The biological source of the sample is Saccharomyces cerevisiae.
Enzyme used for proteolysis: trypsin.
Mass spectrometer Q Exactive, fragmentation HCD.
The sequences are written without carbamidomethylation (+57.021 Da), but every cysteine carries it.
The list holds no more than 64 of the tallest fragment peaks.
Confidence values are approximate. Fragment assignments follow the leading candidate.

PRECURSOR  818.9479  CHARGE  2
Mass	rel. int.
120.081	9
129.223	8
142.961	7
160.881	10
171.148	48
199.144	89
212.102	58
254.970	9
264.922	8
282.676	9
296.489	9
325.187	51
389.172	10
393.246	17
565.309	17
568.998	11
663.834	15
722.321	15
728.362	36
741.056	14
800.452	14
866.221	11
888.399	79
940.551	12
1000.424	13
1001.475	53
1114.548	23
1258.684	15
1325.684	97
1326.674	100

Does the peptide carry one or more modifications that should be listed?
No.

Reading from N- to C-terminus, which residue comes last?
Arginine, i.e. R.

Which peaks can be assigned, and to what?
565.309 y_4, 728.362 y_5 +Y, 888.399 y_6 +C, 1001.475 y_7 +L, 1325.684 y_10 +PNL, 199.144 b_2 +VV, 171.148 a_2, 212.102 int. PN, 325.187 int. IPN

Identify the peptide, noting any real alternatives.
VVIPNLLCYYNLR, very high, 99%

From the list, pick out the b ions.
b2.